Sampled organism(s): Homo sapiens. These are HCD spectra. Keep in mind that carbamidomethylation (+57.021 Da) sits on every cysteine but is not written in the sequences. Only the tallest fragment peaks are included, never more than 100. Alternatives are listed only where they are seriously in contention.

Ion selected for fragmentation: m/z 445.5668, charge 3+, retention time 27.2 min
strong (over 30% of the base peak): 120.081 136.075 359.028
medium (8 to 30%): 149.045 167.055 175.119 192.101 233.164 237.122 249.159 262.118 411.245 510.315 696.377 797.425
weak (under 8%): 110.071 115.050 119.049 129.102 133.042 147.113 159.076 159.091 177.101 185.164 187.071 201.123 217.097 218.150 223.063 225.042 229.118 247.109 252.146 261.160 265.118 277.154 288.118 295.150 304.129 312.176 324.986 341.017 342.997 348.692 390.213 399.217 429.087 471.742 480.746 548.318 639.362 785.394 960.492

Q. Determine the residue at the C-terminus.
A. Arginine (R)

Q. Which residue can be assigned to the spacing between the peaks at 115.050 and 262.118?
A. The residue matching the gap of 147.068 is phenylalanine (F), residue mass 147.068.

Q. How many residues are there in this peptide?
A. Peptide length = 12 residues.

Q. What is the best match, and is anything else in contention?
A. GGFIYTGEVVHR - almost certain, 99%

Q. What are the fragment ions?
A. immonium H = 110.071, b2 = 115.050, immonium F = 120.081, immonium Y = 136.075, internal TG = 159.076, y1 = 175.119, internal GE = 187.071, internal EV-28 = 201.123, internal EV = 229.118, internal FI-28 = 233.164, internal YT-28 = 237.122, internal YT-18 = 247.109, internal IY-28 = 249.159, internal FI = 261.160, b3 = 262.118, internal YT = 265.118, internal IY = 277.154, internal TGE = 288.118, y2-17 = 295.150, y2 = 312.176, y6(2+) = 348.692, y7-18(2+) = 390.213, y7(2+) = 399.217, y3 = 411.245, y8-18(2+) = 471.742, y8(2+) = 480.746, y4 = 510.315, y5 = 639.362, y6 = 696.377, y7 = 797.425, y8 = 960.492

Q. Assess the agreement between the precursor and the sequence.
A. Error +0.5 ppm vs. calculated m/z 445.5666.

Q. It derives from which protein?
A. Plexin domain-containing protein 2 (PLXDC2, Q6UX71), residues 180 to 191.

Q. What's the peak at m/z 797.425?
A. The peak at m/z 797.425 belongs to y7, i.e. the last 7 residues (TGEVVHR), charge 1+.

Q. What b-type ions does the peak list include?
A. b2 and b3.